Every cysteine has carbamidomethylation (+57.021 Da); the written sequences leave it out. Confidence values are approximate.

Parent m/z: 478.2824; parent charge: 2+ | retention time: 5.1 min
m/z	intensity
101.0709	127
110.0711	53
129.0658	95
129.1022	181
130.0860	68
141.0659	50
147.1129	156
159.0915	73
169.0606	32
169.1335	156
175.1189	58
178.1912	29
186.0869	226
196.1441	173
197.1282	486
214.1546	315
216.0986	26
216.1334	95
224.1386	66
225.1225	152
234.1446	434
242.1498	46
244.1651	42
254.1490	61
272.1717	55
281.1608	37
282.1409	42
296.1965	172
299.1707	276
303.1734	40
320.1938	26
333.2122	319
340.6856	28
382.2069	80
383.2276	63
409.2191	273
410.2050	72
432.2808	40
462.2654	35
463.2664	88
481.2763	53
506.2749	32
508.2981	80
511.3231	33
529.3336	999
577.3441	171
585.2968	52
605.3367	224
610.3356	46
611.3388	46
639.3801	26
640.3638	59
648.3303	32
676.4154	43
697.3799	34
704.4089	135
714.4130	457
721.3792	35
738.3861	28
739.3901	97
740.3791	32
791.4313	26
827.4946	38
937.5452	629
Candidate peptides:
  QLGQPVVSK | very strong
Elemental formula: C42H74N12O13
Calculated mass: 954.5498 Da
Order not fixed by the main ion series: none
Identified fragments: y1 = 147.1129 | y2 = 234.1446 | y3 = 333.2122 | y4 = 432.2808 | y5 = 529.3336 | y7 = 714.4130 | y8 = 827.4946 | b2 = 242.1498 | b3 = 299.1707 | y1-H2O = 129.1022 | y1-NH3 = 130.0860 | y2-H2O = 216.1334 | y5-H2O = 511.3231 | y6-H2O = 639.3801 | y6-NH3 = 640.3638 | y6-H2O 2+ = 320.1938 | y7-NH3 = 697.3799 | b2-H2O = 224.1386 | b2-NH3 = 225.1225 | b3-H2O = 281.1608 | b3-NH3 = 282.1409 | b4-H2O = 409.2191 | b4-NH3 = 410.2050 | b5-H2O = 506.2749 | b6-H2O = 605.3367 | b7-H2O = 704.4089 | a1 = 101.0709 | a2 = 214.1546 | int. PV-CO = 169.1335 | int. GQ = 186.0869 | int. PV = 197.1282 | int. PVV = 296.1965 | int. GQPV = 382.2069 | int. PVVS = 383.2276

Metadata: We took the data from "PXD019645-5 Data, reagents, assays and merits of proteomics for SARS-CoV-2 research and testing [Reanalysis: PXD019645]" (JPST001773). The proteins underwent trypsin digestion. The instrument was Orbitrap Fusion Lumos.